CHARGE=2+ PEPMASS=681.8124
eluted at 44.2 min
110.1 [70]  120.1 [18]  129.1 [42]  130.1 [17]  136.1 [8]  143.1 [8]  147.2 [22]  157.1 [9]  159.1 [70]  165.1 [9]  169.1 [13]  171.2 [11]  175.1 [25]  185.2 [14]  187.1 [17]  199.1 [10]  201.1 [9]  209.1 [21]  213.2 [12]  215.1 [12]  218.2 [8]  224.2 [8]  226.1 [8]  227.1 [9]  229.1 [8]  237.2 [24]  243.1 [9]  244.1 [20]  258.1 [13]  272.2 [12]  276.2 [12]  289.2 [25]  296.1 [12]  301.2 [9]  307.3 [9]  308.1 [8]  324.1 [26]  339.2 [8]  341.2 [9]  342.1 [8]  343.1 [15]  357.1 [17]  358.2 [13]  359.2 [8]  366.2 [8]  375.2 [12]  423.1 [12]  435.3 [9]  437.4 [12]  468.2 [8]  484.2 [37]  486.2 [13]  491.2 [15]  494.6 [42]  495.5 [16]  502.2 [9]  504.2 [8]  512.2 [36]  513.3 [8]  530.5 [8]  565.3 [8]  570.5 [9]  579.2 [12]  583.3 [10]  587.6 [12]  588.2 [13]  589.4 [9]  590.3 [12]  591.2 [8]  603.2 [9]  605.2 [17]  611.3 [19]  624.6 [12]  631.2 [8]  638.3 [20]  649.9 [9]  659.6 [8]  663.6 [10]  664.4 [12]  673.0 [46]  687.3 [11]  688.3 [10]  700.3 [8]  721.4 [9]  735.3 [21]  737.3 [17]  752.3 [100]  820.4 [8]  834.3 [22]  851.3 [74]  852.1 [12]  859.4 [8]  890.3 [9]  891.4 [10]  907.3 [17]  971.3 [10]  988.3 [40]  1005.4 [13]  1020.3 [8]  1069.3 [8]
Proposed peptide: STWHVFNSDRN
Probability correct: 0.99
Mods: none | Share of listed intensity explained: 45% | Backbone bonds with an ion: 7 of 10 | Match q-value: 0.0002 | Measured neutral mass: 1361.610 Da
Fragment annotation:
* 289.2 = y2
* 491.2 = y4
* 605.2 = y5
* 752.3 = y6
* 851.3 = y7
* 988.3 = y8
* 494.6 = y8 2+
* 638.3 = y10 2+
* 375.2 = b3
* 512.2 = b4
* 611.3 = b5
* 735.3 = y6-NH3
* 834.3 = y7-NH3
* 357.1 = b3-H2O
* 484.2 = a4
* 588.2 = y5-NH3 or y9 2+
* 673.0 = parent-H2O 2+
* 110.1 = immonium H
* 120.1 = immonium F
* 159.1 = immonium W
* 513.3 = b4 iso1
* 852.1 = y7 iso1

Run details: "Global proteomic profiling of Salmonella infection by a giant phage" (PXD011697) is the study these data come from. The sample was prepared from Salmonella phage SPN3US. Experimental condition: material: cells; medium: M9CA medium with glucose. For digestion, trypsin was used. The data come from Orbitrap Fusion Lumos. Fragments were measured at unit resolution, so match them within 0.5 m/z.